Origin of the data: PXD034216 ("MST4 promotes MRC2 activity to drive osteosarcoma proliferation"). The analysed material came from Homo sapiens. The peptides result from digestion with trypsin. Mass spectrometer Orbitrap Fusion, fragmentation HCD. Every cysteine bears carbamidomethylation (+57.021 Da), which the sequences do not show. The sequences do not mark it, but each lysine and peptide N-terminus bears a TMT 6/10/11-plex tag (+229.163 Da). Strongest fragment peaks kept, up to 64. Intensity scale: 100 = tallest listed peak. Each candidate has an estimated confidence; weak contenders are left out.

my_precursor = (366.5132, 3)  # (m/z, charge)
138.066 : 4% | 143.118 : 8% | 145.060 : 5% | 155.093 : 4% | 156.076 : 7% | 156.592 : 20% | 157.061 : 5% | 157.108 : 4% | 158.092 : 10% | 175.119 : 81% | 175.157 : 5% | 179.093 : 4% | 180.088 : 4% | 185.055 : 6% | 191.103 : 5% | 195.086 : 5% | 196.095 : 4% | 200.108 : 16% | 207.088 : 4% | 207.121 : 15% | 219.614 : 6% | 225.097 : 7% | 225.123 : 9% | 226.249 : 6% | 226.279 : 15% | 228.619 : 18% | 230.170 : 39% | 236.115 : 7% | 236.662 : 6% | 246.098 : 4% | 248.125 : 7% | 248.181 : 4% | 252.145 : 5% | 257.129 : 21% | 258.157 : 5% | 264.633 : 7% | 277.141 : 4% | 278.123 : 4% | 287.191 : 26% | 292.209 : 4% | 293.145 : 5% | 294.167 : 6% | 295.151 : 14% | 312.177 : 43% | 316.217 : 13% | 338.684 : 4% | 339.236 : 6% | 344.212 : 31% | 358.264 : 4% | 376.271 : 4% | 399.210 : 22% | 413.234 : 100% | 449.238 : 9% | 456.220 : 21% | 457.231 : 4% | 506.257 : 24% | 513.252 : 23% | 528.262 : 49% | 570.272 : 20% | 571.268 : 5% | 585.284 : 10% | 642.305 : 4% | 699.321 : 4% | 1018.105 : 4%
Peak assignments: 175.12 (y1 +R), 312.18 (y2 +H), 156.59 (y2^2), 399.21 (y3 +S), 200.11 (y3^2), 228.62 (y4^2 +G), 513.25 (y5 +G), 257.13 (y5^2), 570.27 (y6 +G), 287.19 (b1 +G), 344.21 (b2 +G), 413.23 (b3 +S(-18.01)), 528.26 (b4 +D), 585.28 (b5 +G), 642.31 (b6 +G), 699.32 (b7 +G), 157.11 (y1-H2O), 158.09 (y1-NH3), 294.17 (y2-H2O), 295.15 (y2-NH3), 191.10 (y3-H2O^2), 219.61 (y4-H2O^2), 248.13 (y5-H2O^2), 316.22 (a2), 145.06 (internal-GS), 157.06 (internal-S(-18.01)D-CO), 185.06 (internal-S(-18.01)D), 207.09 (internal-SH-H2O), 225.10 (internal-SH), 230.17 (whole tag)
Best match: GGS(-18.01)DGGGSHR (prob. 85%)
PTMs: dehydration on S3
Formula: C40[13C]4H69N16[15N]O16
Precursor mass error: -3.2 ppm
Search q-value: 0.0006
Protein match: CD99 antigen (CD99, P14209)
Location: 106-115
Measured neutral mass: 1096.518 Da